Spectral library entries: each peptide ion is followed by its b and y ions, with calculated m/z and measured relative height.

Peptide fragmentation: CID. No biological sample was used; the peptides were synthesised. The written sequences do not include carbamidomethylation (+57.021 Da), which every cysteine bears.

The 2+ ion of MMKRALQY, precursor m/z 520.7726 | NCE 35
182.081 16 y1
263.088 6 b2
310.140 10 y2
366.206 6 b6^2
389.732 16 y6^2
391.183 4 b3
423.224 3 y3
430.236 66 b7^2
455.252 100 y7^2
494.261 64 y4
547.284 3 b4
618.321 5 b5
650.362 9 y5
731.406 20 b6
778.457 18 y6
859.464 14 b7
909.497 28 y7

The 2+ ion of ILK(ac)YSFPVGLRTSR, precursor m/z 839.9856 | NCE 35
262.151 4 y2
363.199 19 y3
394.741 7 y7^2
397.281 100 b3
443.267 24 y8^2
446.252 4 b7^2
495.787 8 b8^2
516.801 11 y9^2
519.300 8 y4
524.297 7 b9^2
560.344 29 b4
632.384 12 y5
641.849 18 y11^2
647.376 19 b5
658.890 11 b11^2
689.405 20 y6
709.414 28 b12^2
726.902 53 y12^2
752.930 11 b13^2
783.444 41 y13^2
788.474 14 y7
794.445 22 b6
885.526 72 y8
891.497 5 b7
990.566 10 b8
1032.595 32 y9
1047.587 10 b9
1119.627 28 y10
1160.671 3 b10
1282.690 32 y11
1316.772 29 b11
1417.820 8 b12
1452.796 5 y12
1504.852 36 b13

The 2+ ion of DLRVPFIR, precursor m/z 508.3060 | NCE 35
175.119 2 y1
385.219 1 b3
394.250 2 y6^2
450.793 100 y7^2
532.324 4 y4
631.393 3 y5
728.409 2 b6
841.493 3 b7

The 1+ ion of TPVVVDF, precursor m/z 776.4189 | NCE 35
281.113 4 y2
298.176 15 b3
397.245 39 b4
479.250 6 y4
496.313 56 b5
578.318 2 y5
611.340 100 b6
675.371 3 y6

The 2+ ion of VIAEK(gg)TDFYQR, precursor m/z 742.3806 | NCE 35
213.160 2 b2
284.197 3 b3
303.178 8 y2
413.239 4 b4
466.241 23 y3
536.265 20 y7^2
600.786 11 y8^2
613.309 30 y4
636.304 100 y9^2
655.377 15 b5
692.846 12 y10^2
728.336 21 y5
756.425 5 b6
829.384 59 y6
871.452 12 b7
1018.520 9 b8
1071.522 22 y7
1181.584 6 b9
1200.564 10 y8
1271.601 22 y9
1309.642 7 b10

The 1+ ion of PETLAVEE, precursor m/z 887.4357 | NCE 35
328.150 13 b3
441.234 11 b4
447.209 2 y4
512.271 51 b5
560.293 5 y5
611.340 100 b6
661.340 8 y6
740.383 79 b7

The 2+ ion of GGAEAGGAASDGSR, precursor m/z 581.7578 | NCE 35
175.119 5 y1
186.087 5 b3
262.151 2 y2
315.130 12 b4
319.172 19 y3
386.167 37 b5
434.199 21 y4
443.188 14 b6
489.218 12 y11^2
500.210 9 b7
521.231 53 y5
524.736 12 y12^2
553.247 33 y13^2
571.247 40 b8
592.269 60 y6
642.284 35 b9
663.306 28 y7
720.327 53 y8
729.316 14 b10
777.349 100 y9
844.343 7 b11
848.386 49 y10
901.365 5 b12
977.428 5 y11
988.397 2 b13

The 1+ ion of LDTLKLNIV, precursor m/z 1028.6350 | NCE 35
330.166 3 b3
443.250 4 b4
571.345 6 b5
586.392 6 y5
684.429 23 b6
699.476 2 y6
798.472 21 b7
800.524 17 y7
911.556 100 b8

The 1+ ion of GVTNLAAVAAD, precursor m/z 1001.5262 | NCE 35
485.272 2 b5
517.262 2 y6
556.309 5 b6
627.346 16 b7
630.346 1 y7
726.414 84 b8
744.389 1 y8
797.452 78 b9
845.436 1 y9
868.489 100 b10